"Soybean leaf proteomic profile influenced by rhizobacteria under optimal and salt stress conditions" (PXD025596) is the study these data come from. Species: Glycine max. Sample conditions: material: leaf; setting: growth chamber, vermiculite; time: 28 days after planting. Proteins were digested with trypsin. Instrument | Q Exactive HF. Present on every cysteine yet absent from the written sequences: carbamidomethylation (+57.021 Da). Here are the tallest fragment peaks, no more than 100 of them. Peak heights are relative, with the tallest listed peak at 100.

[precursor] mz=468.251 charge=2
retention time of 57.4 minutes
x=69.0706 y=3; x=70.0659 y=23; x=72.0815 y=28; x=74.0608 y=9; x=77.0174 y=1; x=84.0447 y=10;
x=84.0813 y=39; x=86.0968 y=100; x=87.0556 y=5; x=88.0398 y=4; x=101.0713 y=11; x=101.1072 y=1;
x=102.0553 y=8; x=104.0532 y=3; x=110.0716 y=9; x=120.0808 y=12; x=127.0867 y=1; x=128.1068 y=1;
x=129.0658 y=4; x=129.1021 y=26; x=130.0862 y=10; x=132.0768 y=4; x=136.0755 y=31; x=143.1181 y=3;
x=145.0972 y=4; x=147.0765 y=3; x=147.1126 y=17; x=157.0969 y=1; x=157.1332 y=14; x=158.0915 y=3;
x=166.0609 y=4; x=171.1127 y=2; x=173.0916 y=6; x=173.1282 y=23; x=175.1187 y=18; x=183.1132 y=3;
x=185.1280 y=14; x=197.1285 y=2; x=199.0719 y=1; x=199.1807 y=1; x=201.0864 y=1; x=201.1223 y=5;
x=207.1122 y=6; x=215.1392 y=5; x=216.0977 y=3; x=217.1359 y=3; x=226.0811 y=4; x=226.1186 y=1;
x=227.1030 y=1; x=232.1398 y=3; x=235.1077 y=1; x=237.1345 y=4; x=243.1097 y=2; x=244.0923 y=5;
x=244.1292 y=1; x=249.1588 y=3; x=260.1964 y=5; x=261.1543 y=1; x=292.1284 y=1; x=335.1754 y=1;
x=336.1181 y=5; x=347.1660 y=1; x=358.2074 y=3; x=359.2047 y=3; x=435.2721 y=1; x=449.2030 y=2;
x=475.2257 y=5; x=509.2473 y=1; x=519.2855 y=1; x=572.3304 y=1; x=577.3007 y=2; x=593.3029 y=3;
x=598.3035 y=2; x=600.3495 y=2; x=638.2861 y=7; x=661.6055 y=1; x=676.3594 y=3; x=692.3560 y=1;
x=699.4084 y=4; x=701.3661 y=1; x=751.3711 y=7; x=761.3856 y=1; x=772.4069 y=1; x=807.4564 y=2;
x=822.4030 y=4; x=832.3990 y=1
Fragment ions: imm. L/I = 86.0968 | imm. Y = 136.0755 | y1 = 175.1187 | b2 = 185.1280 | a2 = 157.1332 | imm. Q = 101.0713 | imm. Q-NH3 = 84.0447 | y5 = 638.2861 | y6 = 751.3711 | y4 = 475.2257 | y7 = 822.4030 | imm. D = 88.0398 | y1-NH3 = 158.0915 | y3 = 347.1660 | b7 = 761.3856
Best match: IALYQGDR
How sure: high, 99%
PTMs: none; Cleavages seen: 6 of 7; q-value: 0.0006; Order not fixed by the main ion series: G6-D7